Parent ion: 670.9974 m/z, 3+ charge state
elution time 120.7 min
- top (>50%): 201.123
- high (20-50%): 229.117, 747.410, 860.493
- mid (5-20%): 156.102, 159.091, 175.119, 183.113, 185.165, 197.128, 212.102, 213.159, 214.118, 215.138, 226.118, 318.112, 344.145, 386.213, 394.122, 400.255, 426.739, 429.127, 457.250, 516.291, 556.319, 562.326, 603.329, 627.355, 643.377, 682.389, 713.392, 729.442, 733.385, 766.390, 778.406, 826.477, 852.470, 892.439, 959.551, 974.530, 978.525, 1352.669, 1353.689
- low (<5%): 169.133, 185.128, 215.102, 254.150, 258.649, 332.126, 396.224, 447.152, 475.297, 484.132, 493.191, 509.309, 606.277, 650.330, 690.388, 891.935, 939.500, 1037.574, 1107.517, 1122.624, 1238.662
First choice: DICDVLDDYVIGQSTAKR, confident, 99%
Modifications: none; Chemical formula: C85H139N23O31S; Calculated monoisotopic mass: 2009.9728 Da; Share of listed intensity explained: 54%; Backbone bonds with an ion: 13 of 17; Measured neutral mass: 2009.970 Da; Order taken from the database: D1-I2, T15-K17
Peaks accounted for: 175.119 (y1+) | 475.297 (y4+) | 562.326 (y5+) | 690.388 (y6+) | 747.410 (y7+) | 860.493 (y8+) | 959.551 (y9+) | 1122.624 (y10+) | 1352.669 (y12+) | 733.385 (y13++) | 891.935 (y16++) | 229.117 (b2+) | 332.126 (b3+) | 447.152 (b4+) | 201.123 (a2+) | 185.165 (int(VL-CO)) | 213.159 (int(VL)) | 215.102 (int(DV)) | 318.112 (int(CDV)) | 344.145 (int(LDD)) | 394.122 (int(DDY)) | 493.191 (int(DDYV))

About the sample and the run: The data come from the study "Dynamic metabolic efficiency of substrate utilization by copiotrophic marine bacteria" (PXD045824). Organisms in this study: Alteromonas macleodii and Ruegeria pomeroyi DSS-3. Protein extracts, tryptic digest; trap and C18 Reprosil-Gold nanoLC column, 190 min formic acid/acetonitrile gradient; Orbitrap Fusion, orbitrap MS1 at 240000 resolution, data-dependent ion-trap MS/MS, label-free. Recorded for this sample: strain: DSS-3; material: cells; medium: acetate. Peptides were produced with trypsin as the protease. Tandem mass spectra were obtained on Orbitrap Fusion.